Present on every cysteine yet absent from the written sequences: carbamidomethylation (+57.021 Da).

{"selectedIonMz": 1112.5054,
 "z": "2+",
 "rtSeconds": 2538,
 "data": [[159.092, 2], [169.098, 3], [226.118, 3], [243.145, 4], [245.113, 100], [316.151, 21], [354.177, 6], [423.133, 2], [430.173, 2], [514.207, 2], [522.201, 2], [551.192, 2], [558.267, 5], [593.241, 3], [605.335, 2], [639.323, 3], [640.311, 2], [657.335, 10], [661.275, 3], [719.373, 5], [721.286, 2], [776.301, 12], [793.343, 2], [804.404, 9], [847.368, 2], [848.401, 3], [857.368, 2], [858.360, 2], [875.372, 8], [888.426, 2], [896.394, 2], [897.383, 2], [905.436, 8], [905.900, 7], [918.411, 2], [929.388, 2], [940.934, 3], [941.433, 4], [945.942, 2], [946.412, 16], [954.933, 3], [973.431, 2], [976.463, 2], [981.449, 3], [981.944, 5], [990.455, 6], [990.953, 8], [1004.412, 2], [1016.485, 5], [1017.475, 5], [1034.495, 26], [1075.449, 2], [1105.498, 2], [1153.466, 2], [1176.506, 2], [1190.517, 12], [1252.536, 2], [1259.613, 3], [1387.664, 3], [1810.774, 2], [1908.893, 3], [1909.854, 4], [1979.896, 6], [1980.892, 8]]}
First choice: WENKVFTEPQQCFDVAPE
Probability correct: 0.99
Modified residues: only the fixed ones
Share of listed intensity explained: 79%
Order not shown by the fragments: W1-N3, T7-E8, P9-Q10, C12-V15, P17-E18
Annotated peaks:
| m/z | ion |
|---|---|
| 159.09 | imm W |
| 169.10 | internal AP |
| 226.12 | internal PQ |
| 243.15 | internal NK |
| 245.11 | y2 |
| 316.15 | y3 |
| 354.18 | internal PQQ |
| 423.13 | internal CFD |
| 430.17 | b3 |
| 514.21 | internal PQQC |
| 522.20 | internal CFDV |
| 551.19 | internal QCFD |
| 558.27 | b4 |
| 639.32 | b5-H2O |
| 640.31 | b5-NH3 |
| 657.34 | b5 |
| 661.28 | internal PQQCF |
| 776.30 | internal PQQCFD |
| 804.40 | b6 |
| 888.43 | b7-NH3 |
| 896.39 | b14-H2O^2+ |
| 946.41 | b15-NH3^2+ |
| 954.93 | b15^2+ |
| 981.45 | b16-H2O^2+ |
| 981.94 | b16-NH3^2+ |
| 990.46 | b16^2+ |
| 990.95 | b16^2+ iso1 |
| 1016.49 | b8-H2O |
| 1017.48 | b8-NH3 |
| 1034.50 | b8 |
| 1075.45 | y9-H2O |
| 1190.52 | y10 |
| 1259.61 | b10 |
| 1387.66 | b11 |
| 1979.90 | b16 |
| 1980.89 | b16 iso1 |

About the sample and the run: Frag. method: HCD. Sample: chemically synthesised peptides.